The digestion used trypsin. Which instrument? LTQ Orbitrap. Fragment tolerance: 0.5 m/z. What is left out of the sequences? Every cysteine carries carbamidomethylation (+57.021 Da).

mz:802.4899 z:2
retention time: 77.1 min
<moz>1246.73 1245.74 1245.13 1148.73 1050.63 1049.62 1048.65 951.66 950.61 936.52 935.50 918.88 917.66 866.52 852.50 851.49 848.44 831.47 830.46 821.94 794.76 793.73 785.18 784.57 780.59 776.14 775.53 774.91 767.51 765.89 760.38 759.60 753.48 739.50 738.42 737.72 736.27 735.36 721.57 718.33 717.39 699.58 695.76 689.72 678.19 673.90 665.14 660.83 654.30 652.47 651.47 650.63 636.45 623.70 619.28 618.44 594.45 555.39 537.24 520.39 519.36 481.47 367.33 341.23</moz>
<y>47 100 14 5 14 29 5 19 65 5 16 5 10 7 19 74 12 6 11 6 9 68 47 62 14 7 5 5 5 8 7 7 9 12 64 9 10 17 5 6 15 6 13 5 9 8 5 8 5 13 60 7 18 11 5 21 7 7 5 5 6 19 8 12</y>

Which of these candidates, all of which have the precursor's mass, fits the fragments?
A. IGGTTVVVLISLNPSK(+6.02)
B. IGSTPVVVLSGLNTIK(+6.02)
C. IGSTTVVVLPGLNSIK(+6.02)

(B)
Matched b and y ions by option: 2 for A, 17 for B and 4 for C.

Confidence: secure, 99%
Peak annotations: b4-18 = 341.23 | y3 = 367.33 | y4 = 481.47 | b6-18 = 537.24 | b6 = 555.39 | y5 = 594.45 | y12^2+ = 623.70 | b7-18 = 636.45 | y6 = 651.47 | y6 isotope = 652.47 | b7 = 654.30 | y13^2+ = 673.90 | y14^2+ = 717.39 | b8-18 = 735.36 | b8-18 isotope = 736.27 | y7 = 738.42 | y7 isotope = 739.50 | b8 = 753.48 | precursor-18^2+ = 793.73 | b9-18 = 848.44 | y8 = 851.49 | y8 isotope = 852.50 | b9 = 866.52 | b10-18 = 935.50 | y9 = 950.61 | y9 isotope = 951.66 | y10 = 1049.62 | y10 isotope = 1050.63 | y11 = 1148.73 | y12 = 1245.74 | y12 isotope = 1246.73